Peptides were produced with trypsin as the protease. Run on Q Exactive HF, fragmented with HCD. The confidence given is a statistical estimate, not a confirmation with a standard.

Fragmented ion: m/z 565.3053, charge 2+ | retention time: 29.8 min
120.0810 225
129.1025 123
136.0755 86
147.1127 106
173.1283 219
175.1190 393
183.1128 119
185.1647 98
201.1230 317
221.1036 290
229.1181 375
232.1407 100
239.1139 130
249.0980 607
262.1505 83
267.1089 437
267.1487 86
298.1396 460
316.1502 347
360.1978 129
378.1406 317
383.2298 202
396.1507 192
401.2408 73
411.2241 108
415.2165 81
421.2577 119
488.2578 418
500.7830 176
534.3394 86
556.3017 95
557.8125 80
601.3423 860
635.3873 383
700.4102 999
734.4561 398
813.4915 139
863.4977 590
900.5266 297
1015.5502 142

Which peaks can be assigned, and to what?
- 175.12: y1+
- 421.26: y3+
- 534.34: y4+
- 635.39: y5+
- 734.46: y6+
- 863.50: y7+
- 500.78: y8++
- 267.11: b2+
- 396.15: b3+
- 249.10: b2-H2O+
- 378.14: b3-H2O+
- 239.11: a2+
- 556.30: p-H2O++
- 120.08: immonium F

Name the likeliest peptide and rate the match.
EHEVTIFVR [99%]
Probably co-isolated: LDSIVIQQGR, 2+, precursor 564.83. Ions: b2+ 229.12, y2+ 232.14, b3+ 316.15, y3+ 360.20, y4+ 488.26, y5+ 601.34, y6+ 700.41, y7+ 813.49, y8+ 900.53, y9+ 1015.55